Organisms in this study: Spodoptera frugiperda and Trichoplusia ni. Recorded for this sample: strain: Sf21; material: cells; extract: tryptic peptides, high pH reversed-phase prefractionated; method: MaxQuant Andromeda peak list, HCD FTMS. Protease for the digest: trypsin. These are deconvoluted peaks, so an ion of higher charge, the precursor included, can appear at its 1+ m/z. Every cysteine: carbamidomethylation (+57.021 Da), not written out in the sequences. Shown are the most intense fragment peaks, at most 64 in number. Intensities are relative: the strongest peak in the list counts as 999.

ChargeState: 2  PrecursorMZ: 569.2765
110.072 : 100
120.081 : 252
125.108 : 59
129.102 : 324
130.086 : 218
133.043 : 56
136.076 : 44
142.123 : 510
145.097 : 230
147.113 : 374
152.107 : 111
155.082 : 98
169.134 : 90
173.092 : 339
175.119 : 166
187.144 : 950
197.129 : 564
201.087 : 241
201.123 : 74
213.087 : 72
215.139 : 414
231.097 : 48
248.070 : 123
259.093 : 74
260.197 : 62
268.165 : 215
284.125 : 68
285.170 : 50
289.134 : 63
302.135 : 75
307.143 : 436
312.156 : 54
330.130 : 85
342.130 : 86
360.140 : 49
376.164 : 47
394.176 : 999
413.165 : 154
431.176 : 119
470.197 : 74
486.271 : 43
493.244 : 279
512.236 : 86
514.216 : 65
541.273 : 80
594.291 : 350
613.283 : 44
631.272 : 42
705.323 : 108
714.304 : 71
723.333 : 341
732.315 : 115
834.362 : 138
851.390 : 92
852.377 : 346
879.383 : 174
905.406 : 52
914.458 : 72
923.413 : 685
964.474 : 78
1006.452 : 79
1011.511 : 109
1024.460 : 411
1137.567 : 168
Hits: {"ITAEETVSCK": 0.99}
PTMs: only the fixed ones; Molecular formula: C46H80N12O19S; Theoretical neutral mass: 1136.5383 Da; Precursor mass error: +0.1 ppm; Backbone bonds with an ion: 9 of 9; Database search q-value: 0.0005; Precursor neutral mass: 1136.538 Da; Order not shown by the fragments: none
Fragment ions:
129.10 → y1-18
130.09 → y1-17
133.04 → imm C(cam)
145.10 → internal TA-28
147.11 → y1
155.08 → internal TA-18
173.09 → internal TA
187.14 → a2
197.13 → b2-18
201.09 → internal AE
201.12 → internal TV
213.09 → internal ET-18
215.14 → b2
231.10 → internal ET
248.07 → internal SC
259.09 → internal EE
268.17 → b3-18
284.13 → internal TAE-18
289.13 → y5-17^2+
302.14 → internal TAE
307.14 → y2
330.13 → internal AEE
342.13 → internal EET-18
360.14 → internal EET
376.16 → y3-18
394.18 → y3
431.18 → internal TAEE
493.24 → y4
594.29 → y5
705.32 → y6-18
723.33 → y6
834.36 → y7-18
852.38 → y7
905.41 → y8-18
923.41 → y8
1006.45 → y9-18
1024.46 → y9